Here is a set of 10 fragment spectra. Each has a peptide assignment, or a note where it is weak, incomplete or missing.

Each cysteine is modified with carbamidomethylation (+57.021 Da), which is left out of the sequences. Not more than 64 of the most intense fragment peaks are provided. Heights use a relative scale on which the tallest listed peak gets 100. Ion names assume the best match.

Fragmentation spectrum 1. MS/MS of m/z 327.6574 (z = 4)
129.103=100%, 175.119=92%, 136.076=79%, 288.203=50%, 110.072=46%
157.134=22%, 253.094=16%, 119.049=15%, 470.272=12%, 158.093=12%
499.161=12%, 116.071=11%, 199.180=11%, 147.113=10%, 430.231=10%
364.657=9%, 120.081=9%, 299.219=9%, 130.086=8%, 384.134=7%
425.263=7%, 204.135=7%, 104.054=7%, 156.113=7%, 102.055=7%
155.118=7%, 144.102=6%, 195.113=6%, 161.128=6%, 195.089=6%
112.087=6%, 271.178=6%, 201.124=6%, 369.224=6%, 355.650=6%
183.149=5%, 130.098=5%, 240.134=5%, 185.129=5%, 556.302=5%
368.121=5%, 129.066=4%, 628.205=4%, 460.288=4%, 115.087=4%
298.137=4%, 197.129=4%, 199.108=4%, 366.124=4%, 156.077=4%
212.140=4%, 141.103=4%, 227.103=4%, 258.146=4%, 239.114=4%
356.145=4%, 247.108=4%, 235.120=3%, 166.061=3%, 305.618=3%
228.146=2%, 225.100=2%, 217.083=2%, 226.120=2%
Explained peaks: [(175.119, "y(1)"), (136.076, "Y immonium"), (288.203, "y(2)"), (110.072, "H immonium"), (253.094, "DH internal"), (158.093, "y(1)-NH3"), (499.161, "MDHD internal"), (364.657, "b(6)^2"), (384.134, "MDH internal"), (104.054, "M immonium"), (102.055, "E immonium"), (112.087, "R-NH3 immonium"), (271.178, "y(2)-NH3"), (355.650, "b(6)-H2O^2"), (368.121, "DHD internal"), (298.137, "b(5)-H2O^2"), (212.140, "b(2)-H2O"), (356.145, "b(6)-NH3^2"), (225.100, "DH-CO internal")]
Shortlist:
1. TKMDHDEYIR, fairly high
Explained intensity: 50%
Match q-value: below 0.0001
Residues whose order the peaks leave open: T1-D6, E7-Y8

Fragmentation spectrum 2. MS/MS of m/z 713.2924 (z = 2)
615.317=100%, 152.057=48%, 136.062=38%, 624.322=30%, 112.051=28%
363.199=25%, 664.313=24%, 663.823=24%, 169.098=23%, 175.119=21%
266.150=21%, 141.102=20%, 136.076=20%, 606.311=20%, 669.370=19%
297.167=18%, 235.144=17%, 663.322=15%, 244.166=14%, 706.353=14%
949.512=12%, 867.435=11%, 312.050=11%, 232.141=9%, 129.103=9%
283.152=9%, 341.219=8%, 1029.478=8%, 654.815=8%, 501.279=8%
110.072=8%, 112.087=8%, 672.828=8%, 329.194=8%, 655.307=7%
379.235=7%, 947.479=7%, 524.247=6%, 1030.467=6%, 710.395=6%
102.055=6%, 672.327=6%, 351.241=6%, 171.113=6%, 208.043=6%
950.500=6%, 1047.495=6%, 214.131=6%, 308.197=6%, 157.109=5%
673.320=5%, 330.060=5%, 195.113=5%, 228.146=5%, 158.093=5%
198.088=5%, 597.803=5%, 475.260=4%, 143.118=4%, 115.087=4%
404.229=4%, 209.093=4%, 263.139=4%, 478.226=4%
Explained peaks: [(363.199, "y(3)"), (664.313, "prec-H3PO4^2"), (175.119, "y(1)"), (283.152, "b(3)-H3PO4"), (112.087, "R-NH3 immonium"), (947.479, "y(9)-H3PO4"), (214.131, "b(2)"), (157.109, "y(1)-H2O"), (158.093, "y(1)-NH3"), (478.226, "y(4)")]
Shortlist:
1. RGS[Phospho]SSLS[Phospho]IDTSR, very low
2. RGS[Phospho]S[Phospho]SLSIDTSR, very low
3. RGS[Phospho]SS[Phospho]LSIDTSR, very low

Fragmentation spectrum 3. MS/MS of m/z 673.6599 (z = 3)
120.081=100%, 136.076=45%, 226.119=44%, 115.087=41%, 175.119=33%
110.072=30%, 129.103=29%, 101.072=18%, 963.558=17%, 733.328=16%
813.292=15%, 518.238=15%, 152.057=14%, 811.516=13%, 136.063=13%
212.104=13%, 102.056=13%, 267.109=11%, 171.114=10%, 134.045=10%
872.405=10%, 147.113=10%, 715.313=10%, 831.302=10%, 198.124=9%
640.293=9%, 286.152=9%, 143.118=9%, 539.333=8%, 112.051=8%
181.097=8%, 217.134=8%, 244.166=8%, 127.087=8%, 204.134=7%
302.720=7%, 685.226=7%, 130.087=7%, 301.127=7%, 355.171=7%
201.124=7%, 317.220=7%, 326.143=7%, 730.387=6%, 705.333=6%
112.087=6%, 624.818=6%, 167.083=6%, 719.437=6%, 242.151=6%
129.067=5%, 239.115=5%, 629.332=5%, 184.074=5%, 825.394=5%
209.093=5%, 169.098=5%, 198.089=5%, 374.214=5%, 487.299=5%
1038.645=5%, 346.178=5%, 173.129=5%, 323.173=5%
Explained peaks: [(120.081, "F immonium"), (136.076, "Y immonium"), (129.103, "y(1)-H2O"), (101.072, "Q immonium"), (963.558, "y(9)"), (733.328, "b(6)-H3PO4"), (813.292, "b(6)-H2O"), (518.238, "b(4)-H3PO4"), (102.056, "E immonium"), (147.113, "y(1)"), (831.302, "b(6)"), (286.152, "b(2)"), (204.134, "y(2)"), (685.226, "b(5)-H2O"), (130.087, "y(1)-NH3"), (355.171, "b(3)-H3PO4"), (317.220, "y(3)"), (112.087, "R-NH3 immonium"), (719.437, "y(7)"), (346.178, "PFT internal"), (323.173, "PQP internal")]
Shortlist:
1. RES[Phospho]YSQPQPFTTSLLGK, fairly high
Explained intensity: 44%
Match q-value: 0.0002
Residues whose order the peaks leave open: R1-E2, S3-Q6, P7-Q8, P9-F10, T11-L14

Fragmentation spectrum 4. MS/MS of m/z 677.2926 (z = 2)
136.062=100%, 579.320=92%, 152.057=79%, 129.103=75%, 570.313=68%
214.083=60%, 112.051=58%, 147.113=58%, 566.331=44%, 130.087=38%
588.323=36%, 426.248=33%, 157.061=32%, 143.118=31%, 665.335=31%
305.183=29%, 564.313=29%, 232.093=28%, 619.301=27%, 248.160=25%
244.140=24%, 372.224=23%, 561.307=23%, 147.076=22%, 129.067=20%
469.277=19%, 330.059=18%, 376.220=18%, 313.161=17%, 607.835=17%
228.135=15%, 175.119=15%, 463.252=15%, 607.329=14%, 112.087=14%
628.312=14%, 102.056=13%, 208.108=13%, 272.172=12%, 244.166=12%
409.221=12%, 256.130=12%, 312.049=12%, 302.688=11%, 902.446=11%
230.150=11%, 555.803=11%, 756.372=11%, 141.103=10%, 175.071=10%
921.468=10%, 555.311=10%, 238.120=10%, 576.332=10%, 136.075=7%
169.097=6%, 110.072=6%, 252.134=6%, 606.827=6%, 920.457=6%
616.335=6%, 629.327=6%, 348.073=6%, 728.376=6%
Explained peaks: [(129.103, "y(1)-H2O"), (147.113, "y(1)"), (130.087, "y(1)-NH3"), (426.248, "b(4)-H3PO4"), (305.183, "y(3)"), (248.160, "y(2)"), (244.140, "b(2)"), (376.220, "y(4)"), (313.161, "b(3)-H3PO4"), (463.252, "y(5)"), (112.087, "R-NH3 immonium"), (628.312, "prec-H3PO4^2"), (230.150, "y(2)-H2O"), (576.332, "y(6)")]
Shortlist:
1. RSS[Phospho]LS[Phospho]SLSAGTK, low
2. RSS[Phospho]LSS[Phospho]LSAGTK, very low
3. RS[Phospho]SLS[Phospho]SLSAGTK, very low

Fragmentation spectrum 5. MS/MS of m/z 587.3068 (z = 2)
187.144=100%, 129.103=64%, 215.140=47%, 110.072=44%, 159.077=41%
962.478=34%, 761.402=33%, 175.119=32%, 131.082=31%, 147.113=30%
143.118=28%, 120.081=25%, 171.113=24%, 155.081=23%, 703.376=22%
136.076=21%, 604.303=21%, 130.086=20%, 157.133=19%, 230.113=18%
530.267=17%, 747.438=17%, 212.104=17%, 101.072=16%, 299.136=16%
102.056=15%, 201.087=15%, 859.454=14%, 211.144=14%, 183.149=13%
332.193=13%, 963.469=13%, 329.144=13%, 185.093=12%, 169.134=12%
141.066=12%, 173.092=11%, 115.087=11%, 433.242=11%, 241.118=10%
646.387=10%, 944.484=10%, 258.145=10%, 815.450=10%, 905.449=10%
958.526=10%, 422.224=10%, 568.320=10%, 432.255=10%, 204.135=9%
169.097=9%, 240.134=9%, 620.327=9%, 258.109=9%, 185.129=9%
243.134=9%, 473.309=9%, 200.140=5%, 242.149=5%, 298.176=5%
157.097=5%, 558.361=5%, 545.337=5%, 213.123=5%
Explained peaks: [(129.103, "y(1)-H2O"), (159.077, "b(2)"), (131.082, "a(2)"), (147.113, "y(1)"), (130.086, "y(1)-NH3"), (230.113, "b(3)"), (212.104, "b(3)-H2O"), (102.056, "E immonium"), (141.066, "b(2)-H2O"), (473.309, "y(5)")]
Shortlist:
1. SAAENLDAAAIK, fairly high
Explained intensity: 22%
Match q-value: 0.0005
Residues whose order the peaks leave open: S1-A2, E4-D7, A8-I11

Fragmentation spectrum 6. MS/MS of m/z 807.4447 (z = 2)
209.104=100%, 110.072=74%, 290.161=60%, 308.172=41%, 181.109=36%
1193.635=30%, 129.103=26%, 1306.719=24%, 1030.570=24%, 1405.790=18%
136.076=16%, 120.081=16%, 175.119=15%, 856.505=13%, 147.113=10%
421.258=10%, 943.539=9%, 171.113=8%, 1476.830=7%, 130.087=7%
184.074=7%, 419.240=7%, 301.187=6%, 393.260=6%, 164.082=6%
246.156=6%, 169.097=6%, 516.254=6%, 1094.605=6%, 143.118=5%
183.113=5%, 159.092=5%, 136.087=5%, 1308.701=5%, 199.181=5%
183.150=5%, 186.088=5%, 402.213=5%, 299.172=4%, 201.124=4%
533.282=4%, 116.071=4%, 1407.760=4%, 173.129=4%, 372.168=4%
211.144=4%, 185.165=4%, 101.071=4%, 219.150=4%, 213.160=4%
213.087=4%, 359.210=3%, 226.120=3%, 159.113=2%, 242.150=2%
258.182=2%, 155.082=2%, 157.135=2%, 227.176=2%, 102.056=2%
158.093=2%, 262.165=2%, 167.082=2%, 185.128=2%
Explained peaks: [(209.104, "b(2)"), (110.072, "H immonium"), (290.161, "b(3)-H2O"), (308.172, "b(3)"), (181.109, "a(2)"), (1193.635, "y(10)"), (1306.719, "y(11)"), (1030.570, "y(9)"), (1405.790, "y(12)"), (136.076, "Y immonium"), (120.081, "F immonium"), (175.119, "y(1)"), (856.505, "y(7)"), (421.258, "b(4)"), (943.539, "y(8)"), (171.113, "AV internal"), (1476.830, "y(13)"), (419.240, "y(3)"), (393.260, "a(4)"), (516.254, "y(4)-NH3"), (143.118, "AV-CO internal"), (199.181, "II-CO internal"), (183.150, "PI-CO internal"), (402.213, "y(3)-NH3"), (533.282, "y(4)"), (211.144, "PI internal"), (185.165, "VI-CO internal"), (213.160, "VI internal"), (227.176, "II internal"), (158.093, "y(1)-NH3")]
Shortlist:
1. HAVIYSSPIINPFR, high
Explained intensity: 77%
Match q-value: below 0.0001
Residues whose order the peaks leave open: P8-I10, P12-F13

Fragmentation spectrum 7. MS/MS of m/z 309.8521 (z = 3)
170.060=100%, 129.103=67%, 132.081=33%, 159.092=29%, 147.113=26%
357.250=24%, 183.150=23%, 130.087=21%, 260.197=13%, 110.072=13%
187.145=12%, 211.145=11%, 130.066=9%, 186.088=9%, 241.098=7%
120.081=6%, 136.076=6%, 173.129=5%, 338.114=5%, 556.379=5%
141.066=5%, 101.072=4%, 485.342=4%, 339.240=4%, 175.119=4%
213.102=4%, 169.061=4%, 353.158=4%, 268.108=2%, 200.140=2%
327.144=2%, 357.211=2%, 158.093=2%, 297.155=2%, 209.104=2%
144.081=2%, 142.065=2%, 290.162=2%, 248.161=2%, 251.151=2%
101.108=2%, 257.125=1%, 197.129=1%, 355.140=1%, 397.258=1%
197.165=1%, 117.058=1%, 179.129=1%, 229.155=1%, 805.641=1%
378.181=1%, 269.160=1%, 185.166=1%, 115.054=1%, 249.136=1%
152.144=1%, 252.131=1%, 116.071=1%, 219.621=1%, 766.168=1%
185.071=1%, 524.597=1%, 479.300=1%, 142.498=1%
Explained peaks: [(129.103, "y(1)-H2O"), (159.092, "W immonium"), (147.113, "y(1)"), (357.250, "y(3)"), (130.087, "y(1)-NH3"), (260.197, "y(2)"), (556.379, "y(5)"), (485.342, "y(4)"), (339.240, "y(3)-H2O"), (101.108, "K immonium"), (257.125, "ANA internal"), (355.140, "b(3)-NH3"), (179.129, "y(3)^2")]
Shortlist:
1. WANAKPLK, high
Explained intensity: 39%
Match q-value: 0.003
Residues whose order the peaks leave open: W1-N3

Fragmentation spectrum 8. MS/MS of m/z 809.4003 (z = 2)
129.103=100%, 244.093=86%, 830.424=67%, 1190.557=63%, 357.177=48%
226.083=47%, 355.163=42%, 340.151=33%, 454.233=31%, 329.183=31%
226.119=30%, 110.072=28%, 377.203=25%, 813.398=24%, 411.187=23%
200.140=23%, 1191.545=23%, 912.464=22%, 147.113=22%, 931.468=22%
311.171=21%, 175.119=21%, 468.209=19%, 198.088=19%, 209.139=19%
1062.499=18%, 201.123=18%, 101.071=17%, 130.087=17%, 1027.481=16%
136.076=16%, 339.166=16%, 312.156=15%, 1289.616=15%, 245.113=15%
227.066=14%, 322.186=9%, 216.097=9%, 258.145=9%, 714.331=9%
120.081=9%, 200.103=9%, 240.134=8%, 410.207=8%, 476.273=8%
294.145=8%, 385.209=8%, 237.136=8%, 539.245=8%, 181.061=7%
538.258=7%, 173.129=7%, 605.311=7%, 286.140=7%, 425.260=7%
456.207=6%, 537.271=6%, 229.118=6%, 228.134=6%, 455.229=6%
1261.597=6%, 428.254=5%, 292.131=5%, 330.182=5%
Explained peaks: [(129.103, "y(1)-H2O"), (244.093, "b(2)"), (830.424, "y(7)"), (1190.557, "y(11)"), (357.177, "b(3)"), (226.083, "b(2)-H2O"), (355.163, "PQE internal"), (340.151, "b(3)-NH3"), (329.183, "a(3)"), (226.119, "PQ internal"), (377.203, "y(3)"), (813.398, "y(7)-NH3"), (411.187, "b(4)-NH3"), (147.113, "y(1)"), (931.468, "y(8)"), (468.209, "b(5)-NH3"), (1062.499, "y(9)"), (201.123, "VT internal"), (101.071, "a(1)"), (130.087, "y(1)-NH3"), (339.166, "b(3)-H2O"), (227.066, "b(2)-NH3"), (216.097, "a(2)"), (258.145, "y(2)-H2O"), (200.103, "AGA internal"), (410.207, "b(4)-H2O"), (476.273, "y(4)"), (539.245, "b(6)-NH3"), (538.258, "b(6)-H2O"), (173.129, "VT-CO internal"), (605.311, "y(5)"), (456.207, "TPQE internal"), (229.118, "DI internal"), (1261.597, "y(12)")]
Shortlist:
1. QDIAGAMTPQEVTEK, fairly high
Explained intensity: 69%
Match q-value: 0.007
Residues whose order the peaks leave open: Q1-D2, G5-A6, P9-Q10, T13-E14

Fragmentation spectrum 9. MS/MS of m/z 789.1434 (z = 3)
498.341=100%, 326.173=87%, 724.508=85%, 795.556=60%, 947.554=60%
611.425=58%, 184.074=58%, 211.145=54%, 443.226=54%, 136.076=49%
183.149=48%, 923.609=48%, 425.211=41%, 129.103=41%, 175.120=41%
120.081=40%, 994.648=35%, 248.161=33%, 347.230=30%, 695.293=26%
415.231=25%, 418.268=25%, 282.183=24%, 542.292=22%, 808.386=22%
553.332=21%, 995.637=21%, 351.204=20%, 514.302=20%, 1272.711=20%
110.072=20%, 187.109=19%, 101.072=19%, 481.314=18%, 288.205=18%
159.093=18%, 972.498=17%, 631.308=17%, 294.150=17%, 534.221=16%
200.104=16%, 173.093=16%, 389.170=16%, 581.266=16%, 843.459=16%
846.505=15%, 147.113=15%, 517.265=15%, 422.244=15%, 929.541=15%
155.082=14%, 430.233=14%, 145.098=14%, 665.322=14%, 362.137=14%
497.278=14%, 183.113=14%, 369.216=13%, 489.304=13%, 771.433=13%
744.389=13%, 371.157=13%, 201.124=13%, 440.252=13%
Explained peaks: [(498.341, "y(4)"), (326.173, "PLD internal"), (724.508, "y(6)"), (795.556, "y(7)"), (947.554, "b(9)"), (611.425, "y(5)"), (136.076, "Y immonium"), (923.609, "y(8)"), (175.120, "y(1)"), (994.648, "y(9)"), (514.302, "b(10)-NH3^2"), (1272.711, "b(12)"), (101.072, "Q immonium"), (481.314, "y(4)-NH3"), (288.205, "y(2)"), (846.505, "b(8)"), (929.541, "b(9)-H2O"), (489.304, "y(9)-NH3^2")]
Shortlist:
1. KLYLSGALTPLDVAQALLPLIR, high
Explained intensity: 43%
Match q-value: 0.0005
Residues whose order the peaks leave open: K1-L8, P10-D12, P19-L20

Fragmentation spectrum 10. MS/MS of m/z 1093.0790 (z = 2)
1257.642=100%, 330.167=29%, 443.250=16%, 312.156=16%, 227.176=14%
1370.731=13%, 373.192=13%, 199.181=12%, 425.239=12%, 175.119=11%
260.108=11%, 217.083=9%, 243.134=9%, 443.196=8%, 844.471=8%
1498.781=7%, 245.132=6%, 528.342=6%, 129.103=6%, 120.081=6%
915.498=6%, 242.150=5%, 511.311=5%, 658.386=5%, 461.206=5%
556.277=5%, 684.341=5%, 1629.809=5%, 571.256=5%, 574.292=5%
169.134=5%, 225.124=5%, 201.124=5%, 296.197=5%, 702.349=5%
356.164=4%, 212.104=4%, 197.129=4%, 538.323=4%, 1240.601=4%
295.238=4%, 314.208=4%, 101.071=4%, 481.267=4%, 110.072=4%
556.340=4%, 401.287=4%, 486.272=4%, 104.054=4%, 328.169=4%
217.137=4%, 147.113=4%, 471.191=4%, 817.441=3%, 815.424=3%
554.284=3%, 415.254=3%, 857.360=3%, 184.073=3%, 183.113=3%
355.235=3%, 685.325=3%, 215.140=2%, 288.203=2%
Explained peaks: [(1257.642, "y(10)"), (330.167, "LSE internal"), (443.250, "b(4)"), (312.156, "LSE-H2O internal"), (227.176, "b(2)"), (1370.731, "y(11)"), (373.192, "LMQ internal"), (199.181, "a(2)"), (425.239, "b(4)-H2O"), (175.119, "y(1)"), (260.108, "MQ internal"), (217.083, "SE internal"), (243.134, "EL internal"), (844.471, "y(6)"), (1498.781, "y(12)"), (245.132, "LM internal"), (528.342, "a(5)"), (915.498, "y(7)"), (242.150, "QI internal"), (658.386, "y(5)"), (461.206, "SELM internal"), (1629.809, "y(13)"), (225.124, "EL-H2O internal"), (201.124, "LS internal"), (296.197, "b(3)-H2O"), (212.104, "PN internal"), (538.323, "b(5)-H2O"), (1240.601, "y(10)-NH3"), (314.208, "b(3)"), (101.071, "Q immonium"), (556.340, "b(5)"), (401.287, "y(3)"), (486.272, "LMQI internal"), (104.054, "M immonium"), (217.137, "LM-CO internal"), (815.424, "b(7)"), (415.254, "a(4)"), (183.113, "LS-H2O internal"), (215.140, "EL-CO internal"), (288.203, "y(2)")]
Shortlist:
1. LLSELMQIPNMAWQEIIR, high
Explained intensity: 79%
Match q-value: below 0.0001
Residues whose order the peaks leave open: P9-M11, Q14-E15

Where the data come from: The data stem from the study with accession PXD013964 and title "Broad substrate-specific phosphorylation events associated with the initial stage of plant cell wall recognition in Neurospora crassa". Sampled organism(s): Neurospora crassa. The proteins were cleaved with trypsin. Note that the instrument was Q Exactive.